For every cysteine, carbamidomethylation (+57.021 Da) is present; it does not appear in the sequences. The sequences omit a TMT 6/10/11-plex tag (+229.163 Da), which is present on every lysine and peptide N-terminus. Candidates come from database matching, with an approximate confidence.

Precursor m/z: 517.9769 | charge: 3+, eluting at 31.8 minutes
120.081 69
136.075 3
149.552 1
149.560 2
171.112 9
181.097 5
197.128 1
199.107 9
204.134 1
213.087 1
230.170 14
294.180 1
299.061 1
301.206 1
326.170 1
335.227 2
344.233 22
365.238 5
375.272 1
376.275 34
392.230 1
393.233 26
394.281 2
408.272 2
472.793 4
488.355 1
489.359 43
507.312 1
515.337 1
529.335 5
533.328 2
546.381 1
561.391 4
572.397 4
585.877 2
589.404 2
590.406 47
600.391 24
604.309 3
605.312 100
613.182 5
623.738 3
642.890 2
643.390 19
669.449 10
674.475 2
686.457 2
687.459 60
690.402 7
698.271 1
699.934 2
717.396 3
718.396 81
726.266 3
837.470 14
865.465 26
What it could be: {"YPDLFPTLK": "near certain, 99%"}
Modifications: only the fixed ones
Formula: C70[13C]8H120N12[15N]2O18
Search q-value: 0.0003
Observed mass: 1550.909 Da
Explained peaks: [(120.081, "Imm-F"), (136.075, "Imm-Y"), (171.112, "internal-PT-CO"), (181.097, "internal-PT-H2O"), (199.107, "internal-PT"), (213.087, "internal-PD"), (230.170, "whole tag"), (326.170, "internal-PDL"), (335.227, "y4-H2O^2"), (344.233, "y4^2"), (365.238, "a1"), (376.275, "y1"), (393.233, "b1"), (489.359, "y2"), (572.397, "y3-H2O"), (590.406, "y3"), (605.312, "b3"), (669.449, "y4-H2O"), (687.459, "y4"), (690.402, "a4"), (718.396, "b4"), (837.470, "a5"), (865.465, "b5")]

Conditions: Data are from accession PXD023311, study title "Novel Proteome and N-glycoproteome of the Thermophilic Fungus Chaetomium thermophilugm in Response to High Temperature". Sample organism: Thermochaetoides thermophila. Experimental condition: strain: CGMCC 3.17990; material: mycelium; medium: CCM medium; time: 3 days growth; temperature: 30, 50 and 55 °C mixed in one TMT set; fraction: 1. Protein cleavage by trypsin. Note that the data were acquired on Q Exactive Plus with HCD fragmentation.